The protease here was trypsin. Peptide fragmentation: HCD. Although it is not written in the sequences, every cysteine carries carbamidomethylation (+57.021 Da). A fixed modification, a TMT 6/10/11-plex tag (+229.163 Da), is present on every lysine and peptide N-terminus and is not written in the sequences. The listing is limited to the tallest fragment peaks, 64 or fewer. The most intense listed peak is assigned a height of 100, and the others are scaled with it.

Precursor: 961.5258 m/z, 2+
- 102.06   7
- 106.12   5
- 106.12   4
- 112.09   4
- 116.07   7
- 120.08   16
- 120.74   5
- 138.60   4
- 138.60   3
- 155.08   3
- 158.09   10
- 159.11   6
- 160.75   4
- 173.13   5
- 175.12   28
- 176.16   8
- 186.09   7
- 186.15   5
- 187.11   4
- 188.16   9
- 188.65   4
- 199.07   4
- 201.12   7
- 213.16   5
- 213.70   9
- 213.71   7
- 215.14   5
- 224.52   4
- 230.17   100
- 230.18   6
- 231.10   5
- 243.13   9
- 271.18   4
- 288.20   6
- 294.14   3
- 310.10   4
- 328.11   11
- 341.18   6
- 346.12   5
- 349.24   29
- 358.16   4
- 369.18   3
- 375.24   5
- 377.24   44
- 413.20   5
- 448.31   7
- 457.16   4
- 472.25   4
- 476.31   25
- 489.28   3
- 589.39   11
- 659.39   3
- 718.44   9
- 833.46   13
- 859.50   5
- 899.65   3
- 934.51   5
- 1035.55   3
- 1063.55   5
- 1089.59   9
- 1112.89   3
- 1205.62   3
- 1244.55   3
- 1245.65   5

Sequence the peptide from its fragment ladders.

With a charge of 2+, the precursor at m/z 961.5258 amounts to 1921.037 Da as a neutral molecule.

y series read C-terminus first; origin at water plus a proton (19.018):
y1 175.12: +156.10 = R
y2 288.20: +113.08 = L/I
y3 375.24: +87.04 = S
y4 489.28: +114.04 = N
y6 659.39: +170.11 = perhaps A + V, or G + L/I (order unknown)
y8 859.50: +200.11 = perhaps L/I + S, or T + V (order unknown)
y10 1089.59: +230.09 = perhaps E + T, or M + V (order unknown)
From the last y ion to the whole peptide (MH+): 832.45 = a gap, not read here

b series (read from the N-terminus; start 1.007, a proton):
b1 377.24: +376.23 = F with the terminal +229.16
b2 476.31: +99.07 = V
b3 589.39: +113.08 = L/I
b4 718.44: +129.05 = E
b5 833.46: +115.02 = D
b6 934.51: +101.05 = T
b7 1063.55: +129.04 = E

Partial sequence: FVLEDTE<gap 200.11><gap 170.11>NSLR. I and L are not distinguished.

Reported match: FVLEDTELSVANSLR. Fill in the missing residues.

Gap 200.11 -> LS (200.116)
Gap 170.11 -> VA (170.106)
The whole peptide comes to 1921.036 Da, against 1921.037 measured.

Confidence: 99%
What each peak is: E immonium (102.06) | R-NH3 immonium (112.09) | F immonium (120.08) | y1-NH3 (158.09) | int. SV-CO (159.11) | int. LS-CO (173.13) | y1 (175.12) | int. AN (186.09) | int. SV (187.11) | int. LS (201.12) | int. VL (213.16) | int. LE-CO (215.14) | cleaved tag (230.17) | int. TE (231.10) | int. LE (243.13) | y2-NH3 (271.18) | y2 (288.20) | int. EDT-H2O (328.11) | int. EDT (346.12) | a1 (349.24) | int. LED (358.16) | y3 (375.24) | b1 (377.24) | a2 (448.31) | y4-NH3 (472.25) | b2 (476.31) | y4 (489.28) | b3 (589.39) | y6 (659.39) | b4 (718.44) | b5 (833.46) | y8 (859.50) | b6 (934.51) | a7 (1035.55) | b7 (1063.55) | y10 (1089.59) | b9-H2O (1245.65)